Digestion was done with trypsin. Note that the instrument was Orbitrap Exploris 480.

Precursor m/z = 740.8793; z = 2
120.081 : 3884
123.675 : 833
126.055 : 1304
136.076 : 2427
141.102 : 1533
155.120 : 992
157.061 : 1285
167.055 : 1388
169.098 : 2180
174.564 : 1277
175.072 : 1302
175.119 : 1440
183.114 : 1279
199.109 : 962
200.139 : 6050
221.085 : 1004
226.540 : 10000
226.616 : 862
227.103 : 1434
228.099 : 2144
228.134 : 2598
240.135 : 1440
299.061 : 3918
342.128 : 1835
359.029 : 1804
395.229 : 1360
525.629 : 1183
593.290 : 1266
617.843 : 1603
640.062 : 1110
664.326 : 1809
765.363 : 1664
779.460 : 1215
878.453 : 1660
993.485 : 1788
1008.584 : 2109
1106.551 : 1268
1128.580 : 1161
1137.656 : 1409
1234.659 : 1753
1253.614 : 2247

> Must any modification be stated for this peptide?
Negative.

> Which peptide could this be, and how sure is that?
NIFIDITATDETK
ID confidence: 99%

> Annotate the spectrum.
120.081 = immonium F, 200.139 = a2, 228.134 = b2, 664.326 = y6, 765.363 = y7, 878.453 = y8, 993.485 = y9, 1106.551 = y10, 1253.614 = y11

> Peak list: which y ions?
y6, y7, y8, y9, y10 and y11.

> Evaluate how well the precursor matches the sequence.
Compared with the calculated m/z (740.8801), the error amounts to -1.1 ppm.

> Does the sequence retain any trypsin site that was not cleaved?
No missed cleavages.